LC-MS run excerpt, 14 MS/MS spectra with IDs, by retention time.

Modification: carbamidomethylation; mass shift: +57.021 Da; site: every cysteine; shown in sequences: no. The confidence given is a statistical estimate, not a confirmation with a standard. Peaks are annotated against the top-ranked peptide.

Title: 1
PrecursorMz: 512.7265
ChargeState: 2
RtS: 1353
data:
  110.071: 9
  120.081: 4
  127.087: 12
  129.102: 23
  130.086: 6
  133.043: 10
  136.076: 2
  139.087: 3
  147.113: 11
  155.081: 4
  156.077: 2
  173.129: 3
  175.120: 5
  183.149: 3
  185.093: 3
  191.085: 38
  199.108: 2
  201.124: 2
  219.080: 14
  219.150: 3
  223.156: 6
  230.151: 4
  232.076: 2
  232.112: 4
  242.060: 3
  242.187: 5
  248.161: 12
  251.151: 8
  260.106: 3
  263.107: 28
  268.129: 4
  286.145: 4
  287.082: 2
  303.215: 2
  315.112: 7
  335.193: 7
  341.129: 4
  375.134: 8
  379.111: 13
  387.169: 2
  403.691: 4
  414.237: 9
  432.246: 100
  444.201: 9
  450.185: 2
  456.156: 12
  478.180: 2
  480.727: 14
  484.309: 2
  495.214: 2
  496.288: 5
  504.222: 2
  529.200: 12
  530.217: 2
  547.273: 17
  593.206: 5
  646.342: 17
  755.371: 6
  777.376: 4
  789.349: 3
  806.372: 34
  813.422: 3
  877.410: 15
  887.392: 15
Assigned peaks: 147.113: y1 | 248.161: y2 | 335.193: y3 | 432.246: y4 | 547.273: y5 | 646.342: y6 | 806.372: y7 | 403.691: y7²⁺ | 877.410: y8 | 219.080: b2 | 379.111: b3 | 478.180: b4 | 593.206: b5 | 129.102: y1-H2O | 130.086: y1-NH3 | 230.151: y2-H2O | 414.237: y4-H2O | 789.349: y7-NH3 | 155.081: b2-CH4SO | 315.112: b3-CH4SO | 191.085: a2 | 450.185: a4 | 480.727: precursor-CH4SO²⁺ | 185.093: int PS | 232.076: int AC | 232.112: int CV-CO | 260.106: int CV | 375.134: int CVD | 133.043: imm. C(cam)
Hits:
1) M[Oxidation]ACVDPSTK	99%

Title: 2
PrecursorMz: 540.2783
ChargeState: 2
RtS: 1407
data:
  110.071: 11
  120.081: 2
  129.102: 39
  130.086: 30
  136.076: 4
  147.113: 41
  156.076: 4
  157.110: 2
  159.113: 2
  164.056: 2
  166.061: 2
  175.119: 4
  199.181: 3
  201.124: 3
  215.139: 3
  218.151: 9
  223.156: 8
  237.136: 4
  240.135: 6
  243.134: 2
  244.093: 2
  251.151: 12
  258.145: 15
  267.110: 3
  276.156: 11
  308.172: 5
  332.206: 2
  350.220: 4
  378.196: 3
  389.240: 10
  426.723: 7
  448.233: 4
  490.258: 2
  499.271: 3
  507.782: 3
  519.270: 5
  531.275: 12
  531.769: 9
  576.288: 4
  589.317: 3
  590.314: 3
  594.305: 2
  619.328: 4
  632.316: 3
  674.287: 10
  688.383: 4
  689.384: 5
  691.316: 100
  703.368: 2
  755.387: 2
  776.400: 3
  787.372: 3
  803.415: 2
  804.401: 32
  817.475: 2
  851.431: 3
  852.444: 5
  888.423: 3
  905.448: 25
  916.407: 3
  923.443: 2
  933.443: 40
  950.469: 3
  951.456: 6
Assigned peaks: 147.113: y1 | 276.156: y2 | 389.240: y3 | 923.443: y8 | 448.233: b3 | 519.270: b4 | 576.288: b5 | 691.316: b6 | 804.401: b7 | 933.443: b8 | 129.102: y1-H2O | 130.086: y1-NH3 | 258.145: y2-H2O | 674.287: b6-NH3 | 787.372: b7-NH3 | 905.448: a8 | 531.275: precursor-H2O²⁺ | 531.769: precursor-NH3²⁺ | 215.139: int LE-CO | 243.134: int LE | 244.093: int AGD | 136.076: imm. Y
Hits:
1) RYQAGDLEK	99%

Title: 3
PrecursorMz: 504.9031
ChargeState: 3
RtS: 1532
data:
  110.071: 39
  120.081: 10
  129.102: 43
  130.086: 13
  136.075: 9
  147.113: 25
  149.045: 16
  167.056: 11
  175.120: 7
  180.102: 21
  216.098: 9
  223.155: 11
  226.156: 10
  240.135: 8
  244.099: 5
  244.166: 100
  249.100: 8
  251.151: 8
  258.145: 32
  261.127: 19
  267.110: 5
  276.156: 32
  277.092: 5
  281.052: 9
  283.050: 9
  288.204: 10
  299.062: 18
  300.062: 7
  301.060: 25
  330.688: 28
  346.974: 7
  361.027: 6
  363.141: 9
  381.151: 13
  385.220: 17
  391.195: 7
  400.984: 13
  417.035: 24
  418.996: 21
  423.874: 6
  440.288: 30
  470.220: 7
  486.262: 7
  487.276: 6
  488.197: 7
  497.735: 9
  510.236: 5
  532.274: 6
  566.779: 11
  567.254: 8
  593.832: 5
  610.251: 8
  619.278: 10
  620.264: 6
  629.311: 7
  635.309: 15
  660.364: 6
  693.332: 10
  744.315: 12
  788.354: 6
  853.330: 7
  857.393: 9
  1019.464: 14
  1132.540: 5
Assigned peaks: 147.113: y1 | 276.156: y2 | 660.364: y5 | 330.688: y5²⁺ | 1019.464: y8 | 510.236: y8²⁺ | 1132.540: y9 | 566.779: y9²⁺ | 635.309: y10²⁺ | 423.874: y10³⁺ | 381.151: b3 | 853.330: b7 | 619.278: b10²⁺ | 129.102: y1-H2O | 130.086: y1-NH3 | 258.145: y2-H2O | 363.141: b3-H2O | 216.098: a2 | 385.220: int DLR | 110.071: imm. H
Hits:
1) NEHIDEDLRDEK	99%

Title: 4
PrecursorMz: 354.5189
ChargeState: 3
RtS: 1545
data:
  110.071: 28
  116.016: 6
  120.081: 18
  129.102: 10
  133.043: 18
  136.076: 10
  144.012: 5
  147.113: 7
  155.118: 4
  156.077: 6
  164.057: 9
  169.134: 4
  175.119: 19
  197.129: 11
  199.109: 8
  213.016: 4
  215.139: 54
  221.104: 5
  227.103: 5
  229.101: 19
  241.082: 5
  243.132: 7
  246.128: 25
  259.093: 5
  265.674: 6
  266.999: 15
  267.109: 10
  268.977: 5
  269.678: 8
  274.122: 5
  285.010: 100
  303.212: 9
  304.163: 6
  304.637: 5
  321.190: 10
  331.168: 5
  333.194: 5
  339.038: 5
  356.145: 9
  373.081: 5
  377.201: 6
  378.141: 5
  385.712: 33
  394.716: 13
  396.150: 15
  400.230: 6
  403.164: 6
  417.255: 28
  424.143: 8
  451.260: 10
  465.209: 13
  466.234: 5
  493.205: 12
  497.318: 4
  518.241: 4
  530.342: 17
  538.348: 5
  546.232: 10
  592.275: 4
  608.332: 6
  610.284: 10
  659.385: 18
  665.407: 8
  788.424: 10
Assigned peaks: 175.119: y1 | 303.212: y2 | 417.255: y3 | 530.342: y4 | 265.674: y4²⁺ | 659.385: y5 | 788.424: y6 | 394.716: y6²⁺ | 451.260: y7²⁺ | 274.122: b2 | 403.164: b3 | 400.230: y3-NH3 | 321.190: y5-H2O²⁺ | 385.712: y6-H2O²⁺ | 133.043: a1 | 246.128: a2
Hits:
1) CLEELNKR	99%

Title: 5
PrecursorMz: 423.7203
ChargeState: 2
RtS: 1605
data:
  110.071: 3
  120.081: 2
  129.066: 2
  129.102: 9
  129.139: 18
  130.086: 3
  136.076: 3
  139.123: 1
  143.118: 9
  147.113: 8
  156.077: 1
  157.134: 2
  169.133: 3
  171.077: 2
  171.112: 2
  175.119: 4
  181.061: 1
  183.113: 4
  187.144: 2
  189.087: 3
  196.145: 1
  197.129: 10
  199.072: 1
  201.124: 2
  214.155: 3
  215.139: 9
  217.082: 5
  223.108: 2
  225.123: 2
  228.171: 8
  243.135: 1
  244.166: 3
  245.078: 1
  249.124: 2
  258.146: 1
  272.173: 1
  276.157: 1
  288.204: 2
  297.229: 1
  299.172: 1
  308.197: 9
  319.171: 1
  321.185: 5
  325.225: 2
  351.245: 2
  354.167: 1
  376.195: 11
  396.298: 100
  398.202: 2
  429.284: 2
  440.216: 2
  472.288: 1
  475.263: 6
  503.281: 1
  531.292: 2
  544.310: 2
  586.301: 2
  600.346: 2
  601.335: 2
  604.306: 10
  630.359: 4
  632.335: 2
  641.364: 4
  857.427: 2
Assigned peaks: 175.119: y1 | 319.171: y3 | 376.195: y4 | 475.263: y5 | 604.306: y6 | 243.135: b2 | 586.301: y6-H2O | 225.123: b2-H2O | 354.167: b3-H2O | 215.139: a2
Hits:
1) EIEVGGSR	99%

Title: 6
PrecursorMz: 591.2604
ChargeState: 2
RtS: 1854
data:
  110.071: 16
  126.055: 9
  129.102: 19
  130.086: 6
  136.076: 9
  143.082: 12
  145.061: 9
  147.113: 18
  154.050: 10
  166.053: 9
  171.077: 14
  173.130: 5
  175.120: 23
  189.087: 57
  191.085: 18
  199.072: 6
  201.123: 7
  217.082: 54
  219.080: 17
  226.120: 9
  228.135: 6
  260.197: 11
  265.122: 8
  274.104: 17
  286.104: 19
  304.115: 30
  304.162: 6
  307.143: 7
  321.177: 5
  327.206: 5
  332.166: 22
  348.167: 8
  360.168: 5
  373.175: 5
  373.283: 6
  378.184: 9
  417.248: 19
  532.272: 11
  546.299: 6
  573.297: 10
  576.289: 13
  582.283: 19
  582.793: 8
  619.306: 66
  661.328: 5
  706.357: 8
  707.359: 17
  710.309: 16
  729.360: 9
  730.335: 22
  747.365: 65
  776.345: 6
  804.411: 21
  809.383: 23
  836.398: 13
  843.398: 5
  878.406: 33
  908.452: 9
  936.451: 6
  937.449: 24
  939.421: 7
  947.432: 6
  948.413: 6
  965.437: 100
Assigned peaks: 175.120: y1 | 304.162: y2 | 417.248: y3 | 532.272: y4 | 619.306: y5 | 747.365: y6 | 878.406: y7 | 965.437: y8 | 217.082: b2 | 304.115: b3 | 729.360: y6-H2O | 730.335: y6-NH3 | 947.432: y8-H2O | 948.413: y8-NH3 | 199.072: b2-H2O | 286.104: b3-H2O | 189.087: a2 | 191.085: int SM-CO | 219.080: int SM
Hits:
1) SESMQSDLER	99%
Another precursor seems to contribute: SGEVVQEYDR [z=2] - 145.061: b2 | 274.104: b3 | 373.175: b4 | 710.309: y5 | 809.383: y6 | 908.452: y7

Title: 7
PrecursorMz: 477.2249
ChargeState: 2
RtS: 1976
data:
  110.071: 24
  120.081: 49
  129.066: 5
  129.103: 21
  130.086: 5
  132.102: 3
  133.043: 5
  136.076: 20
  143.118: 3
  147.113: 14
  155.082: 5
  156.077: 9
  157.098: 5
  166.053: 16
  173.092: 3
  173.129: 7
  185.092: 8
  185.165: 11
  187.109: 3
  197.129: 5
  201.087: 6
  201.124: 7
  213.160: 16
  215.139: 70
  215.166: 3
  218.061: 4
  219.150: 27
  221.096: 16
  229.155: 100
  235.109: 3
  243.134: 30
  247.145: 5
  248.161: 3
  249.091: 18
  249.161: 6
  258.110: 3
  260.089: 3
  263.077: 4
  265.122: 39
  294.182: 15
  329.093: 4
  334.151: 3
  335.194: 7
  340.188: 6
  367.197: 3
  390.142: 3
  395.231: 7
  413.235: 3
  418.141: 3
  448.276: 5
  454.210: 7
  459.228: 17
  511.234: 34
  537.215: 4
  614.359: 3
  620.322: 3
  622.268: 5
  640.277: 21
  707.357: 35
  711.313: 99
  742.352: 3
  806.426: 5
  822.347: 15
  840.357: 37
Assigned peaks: 147.113: y1 | 294.182: y2 | 454.210: y3 | 511.234: y4 | 640.277: y5 | 711.313: y6 | 840.357: y7 | 243.134: b2 | 129.103: y1-H2O | 130.086: y1-NH3 | 622.268: y5-H2O | 822.347: y7-H2O | 215.139: a2 | 173.092: int EA-CO | 201.087: int EA | 218.061: int GC | 258.110: int AEG | 418.141: int AEGC | 120.081: imm. F | 133.043: imm. C(cam)
Hits:
1) LEAEGCFK	99%
Another precursor seems to contribute: FVSGDISTK [z=2] - 247.145: b2 | 248.161: y2 | 335.194: y3 | 448.276: y4 | 620.322: y6 | 707.357: y7 | 806.426: y8

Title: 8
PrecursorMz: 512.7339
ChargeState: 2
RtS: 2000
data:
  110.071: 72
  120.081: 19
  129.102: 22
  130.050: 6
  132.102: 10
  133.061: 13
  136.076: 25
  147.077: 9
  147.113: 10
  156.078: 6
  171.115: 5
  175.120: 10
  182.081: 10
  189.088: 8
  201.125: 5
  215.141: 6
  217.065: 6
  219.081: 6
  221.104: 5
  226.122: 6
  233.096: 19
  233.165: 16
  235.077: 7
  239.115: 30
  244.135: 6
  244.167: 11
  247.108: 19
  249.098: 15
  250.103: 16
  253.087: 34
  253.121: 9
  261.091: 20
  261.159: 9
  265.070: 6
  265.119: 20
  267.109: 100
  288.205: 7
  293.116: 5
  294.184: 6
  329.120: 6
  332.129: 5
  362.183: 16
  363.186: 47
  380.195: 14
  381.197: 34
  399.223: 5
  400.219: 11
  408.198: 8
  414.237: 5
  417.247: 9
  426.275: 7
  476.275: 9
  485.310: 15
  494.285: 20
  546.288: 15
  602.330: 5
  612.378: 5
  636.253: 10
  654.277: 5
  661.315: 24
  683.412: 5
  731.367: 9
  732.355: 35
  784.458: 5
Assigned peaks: 175.120: y1 | 288.205: y2 | 417.247: y3 | 546.288: y4 | 661.315: y5 | 732.355: y6 | 293.116: b2 | 400.219: y3-NH3 | 265.119: a2 | 136.076: imm. Y
Hits:
1) EYADEELR	99%

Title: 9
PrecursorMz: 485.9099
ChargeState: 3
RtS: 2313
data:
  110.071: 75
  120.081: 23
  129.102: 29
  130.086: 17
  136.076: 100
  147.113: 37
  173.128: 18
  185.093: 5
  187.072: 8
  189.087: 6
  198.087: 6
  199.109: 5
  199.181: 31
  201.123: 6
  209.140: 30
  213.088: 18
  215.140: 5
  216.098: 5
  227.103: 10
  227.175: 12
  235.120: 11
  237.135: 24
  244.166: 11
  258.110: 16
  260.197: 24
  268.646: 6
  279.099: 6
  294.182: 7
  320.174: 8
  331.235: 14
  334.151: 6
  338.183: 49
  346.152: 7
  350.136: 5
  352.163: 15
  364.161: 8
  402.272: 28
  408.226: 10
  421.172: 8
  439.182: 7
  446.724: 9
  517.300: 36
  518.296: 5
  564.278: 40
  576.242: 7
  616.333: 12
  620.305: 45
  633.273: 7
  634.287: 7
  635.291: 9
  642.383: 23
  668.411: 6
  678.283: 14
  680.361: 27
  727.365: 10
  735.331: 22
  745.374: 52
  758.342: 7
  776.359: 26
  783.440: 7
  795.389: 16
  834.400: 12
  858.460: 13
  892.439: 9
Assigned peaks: 147.113: y1 | 260.197: y2 | 331.235: y3 | 402.272: y4 | 517.300: y5 | 680.361: y6 | 795.389: y7 | 892.439: y8 | 446.724: y8²⁺ | 201.123: b2 | 338.183: b3 | 564.278: b5 | 776.359: b7 | 129.102: y1-H2O | 130.086: y1-NH3 | 320.174: b3-H2O | 758.342: b7-H2O | 173.128: a2 | 185.093: int PD-CO | 187.072: int DA | 199.109: int PE-CO | 209.140: int VH-CO | 213.088: int PD | 227.103: int PE | 235.120: int HP | 237.135: int VH | 258.110: int DAA | 279.099: int DY | 346.152: int HPE-H2O | 350.136: int YDA | 364.161: int HPE | 421.172: int YDAA | 439.182: int PEPD | 110.071: imm. H | 136.076: imm. Y
Hits:
1) TVHPEPDYDAALK	99%

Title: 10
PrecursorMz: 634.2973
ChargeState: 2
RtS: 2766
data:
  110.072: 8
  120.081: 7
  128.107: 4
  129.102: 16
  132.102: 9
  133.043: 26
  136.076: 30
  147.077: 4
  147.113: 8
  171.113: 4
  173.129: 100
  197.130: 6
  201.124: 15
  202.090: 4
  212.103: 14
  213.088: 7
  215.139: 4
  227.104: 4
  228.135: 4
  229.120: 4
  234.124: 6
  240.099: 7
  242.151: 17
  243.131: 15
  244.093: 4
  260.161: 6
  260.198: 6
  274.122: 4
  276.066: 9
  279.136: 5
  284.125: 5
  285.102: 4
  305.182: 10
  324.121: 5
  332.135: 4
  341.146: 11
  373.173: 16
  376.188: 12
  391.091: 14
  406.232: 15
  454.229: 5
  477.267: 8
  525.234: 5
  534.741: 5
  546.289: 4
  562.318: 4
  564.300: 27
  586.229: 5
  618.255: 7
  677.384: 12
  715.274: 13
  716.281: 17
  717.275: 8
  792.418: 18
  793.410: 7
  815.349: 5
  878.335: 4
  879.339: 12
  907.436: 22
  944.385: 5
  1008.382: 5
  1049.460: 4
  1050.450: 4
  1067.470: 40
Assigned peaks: 147.113: y1 | 305.182: y3 | 406.232: y4 | 477.267: y5 | 564.300: y6 | 677.384: y7 | 792.418: y8 | 907.436: y9 | 454.229: y9²⁺ | 1067.470: y10 | 201.124: b2 | 129.102: y1-H2O | 546.289: y6-H2O | 1049.460: y10-H2O | 1050.450: y10-NH3 | 525.234: y10-H2O²⁺ | 173.129: a2 | 229.120: int DL | 274.122: int IC | 276.066: int CD | 391.091: int CDD | 133.043: imm. C(cam)
Hits:
1) SICDDLSATGTK	99%

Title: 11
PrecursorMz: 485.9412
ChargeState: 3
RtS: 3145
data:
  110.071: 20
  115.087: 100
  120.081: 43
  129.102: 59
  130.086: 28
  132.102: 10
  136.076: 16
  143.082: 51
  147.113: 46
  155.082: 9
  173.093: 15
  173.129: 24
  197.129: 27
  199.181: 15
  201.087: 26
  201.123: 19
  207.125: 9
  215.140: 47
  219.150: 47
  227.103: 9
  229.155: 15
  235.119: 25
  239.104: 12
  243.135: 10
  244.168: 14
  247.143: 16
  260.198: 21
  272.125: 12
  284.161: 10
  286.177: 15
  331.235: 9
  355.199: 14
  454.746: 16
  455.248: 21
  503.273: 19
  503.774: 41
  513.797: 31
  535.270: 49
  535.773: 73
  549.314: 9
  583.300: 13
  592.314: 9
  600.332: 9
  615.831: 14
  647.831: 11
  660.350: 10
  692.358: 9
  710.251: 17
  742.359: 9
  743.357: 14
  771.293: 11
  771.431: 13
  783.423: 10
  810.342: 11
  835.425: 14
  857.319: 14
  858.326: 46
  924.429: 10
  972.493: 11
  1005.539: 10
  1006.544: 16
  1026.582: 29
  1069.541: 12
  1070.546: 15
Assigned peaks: 147.113: y1 | 244.168: y2 | 1026.582: y9 | 513.797: y9²⁺ | 549.314: y10²⁺ | 201.123: b2 | 743.357: b8 | 129.102: y1-H2O | 130.086: y1-NH3 | 455.248: y4-NH3 | 173.129: a2
Hits:
1) LSGTAPTDLKDLPK	90%
Another precursor seems to contribute: AAELPHM[Oxidation]DIEALK [z=3] - 143.082: b2 | 260.198: y2 | 272.125: b3 | 331.235: y3 | 835.425: y7 | 1069.541: y9

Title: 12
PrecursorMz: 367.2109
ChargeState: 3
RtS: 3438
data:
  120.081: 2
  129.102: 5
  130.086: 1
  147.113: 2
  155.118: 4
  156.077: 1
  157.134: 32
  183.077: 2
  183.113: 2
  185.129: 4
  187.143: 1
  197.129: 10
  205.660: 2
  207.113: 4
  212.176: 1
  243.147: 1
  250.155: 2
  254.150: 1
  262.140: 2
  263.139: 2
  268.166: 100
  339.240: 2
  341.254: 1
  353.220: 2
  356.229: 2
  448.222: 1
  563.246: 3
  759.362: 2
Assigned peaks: 147.113: y1 | 262.140: y2 | 448.222: y3 | 563.246: y4 | 759.362: y6 | 341.254: b3 | 129.102: y1-H2O | 130.086: y1-NH3
Hits:
1) IKVPVDWDK	90%

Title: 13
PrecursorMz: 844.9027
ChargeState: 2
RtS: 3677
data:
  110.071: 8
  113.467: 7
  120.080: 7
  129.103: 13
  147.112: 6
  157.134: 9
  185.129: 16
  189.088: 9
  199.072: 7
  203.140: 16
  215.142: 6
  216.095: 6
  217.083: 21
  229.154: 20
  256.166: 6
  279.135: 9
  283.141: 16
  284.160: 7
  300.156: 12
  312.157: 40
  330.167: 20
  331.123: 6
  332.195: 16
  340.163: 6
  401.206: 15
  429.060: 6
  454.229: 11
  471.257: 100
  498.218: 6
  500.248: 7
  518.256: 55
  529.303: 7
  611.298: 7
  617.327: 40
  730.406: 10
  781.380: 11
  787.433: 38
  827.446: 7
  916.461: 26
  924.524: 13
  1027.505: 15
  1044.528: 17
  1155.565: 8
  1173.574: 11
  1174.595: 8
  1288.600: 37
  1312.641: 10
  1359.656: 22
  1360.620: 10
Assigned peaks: 147.112: y1 | 332.195: y3 | 518.256: y5 | 617.327: y6 | 730.406: y7 | 787.433: y8 | 916.461: y9 | 1044.528: y10 | 1173.574: y11 | 1288.600: y12 | 1359.656: y13 | 217.083: b2 | 330.167: b3 | 401.206: b4 | 129.103: y1-H2O | 500.248: y5-H2O | 1027.505: y10-NH3 | 1155.565: y11-H2O | 199.072: b2-H2O | 312.157: b3-H2O | 498.218: b5-H2O | 189.088: a2 | 157.134: int LA-CO | 185.129: int LA | 300.156: int LAD
Hits:
1) DTLADEQEGIVGEGQK	99%

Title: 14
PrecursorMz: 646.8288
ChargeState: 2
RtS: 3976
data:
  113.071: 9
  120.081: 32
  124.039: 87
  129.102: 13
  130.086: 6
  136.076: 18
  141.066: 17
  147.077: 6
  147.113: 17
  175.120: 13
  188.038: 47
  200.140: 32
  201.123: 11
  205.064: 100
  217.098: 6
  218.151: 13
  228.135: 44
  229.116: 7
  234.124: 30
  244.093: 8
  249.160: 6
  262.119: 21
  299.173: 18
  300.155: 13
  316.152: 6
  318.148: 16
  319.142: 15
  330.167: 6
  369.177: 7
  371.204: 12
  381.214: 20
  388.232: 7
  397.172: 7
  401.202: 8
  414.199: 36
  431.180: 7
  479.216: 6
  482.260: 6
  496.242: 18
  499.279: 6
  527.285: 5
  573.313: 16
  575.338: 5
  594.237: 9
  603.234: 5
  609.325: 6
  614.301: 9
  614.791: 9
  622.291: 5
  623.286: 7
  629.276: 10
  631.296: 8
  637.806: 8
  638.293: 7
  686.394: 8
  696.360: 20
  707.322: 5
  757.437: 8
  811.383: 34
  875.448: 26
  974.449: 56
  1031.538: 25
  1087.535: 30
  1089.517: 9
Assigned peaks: 147.113: y1 | 575.338: y5 | 875.448: y8 | 1031.538: y10 | 262.119: b2 | 319.142: b3 | 129.102: y1-H2O | 130.086: y1-NH3 | 401.202: y7-NH3²⁺ | 234.124: a2 | 120.081: imm. F
Hits:
1) NFGVGNESLEVK	90%

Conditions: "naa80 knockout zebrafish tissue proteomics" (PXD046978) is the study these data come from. The sample analysed here came from Danio rerio. Zebrafish carrying CRISPR knockout alleles of naa80, the actin N-terminal acetyltransferase, were used to test whether Naa80 acetylates actins in vivo. Skeletal muscle, heart and gut from wild-type, heterozygous and homozygous (two allele) adult fish were analysed by shotgun proteomics to read actin N-terminal acetylation status. The sample: material: gut; genotype: wild type. The protein sample was treated with trypsin for digestion. Measured on Orbitrap Exploris 480 (HCD).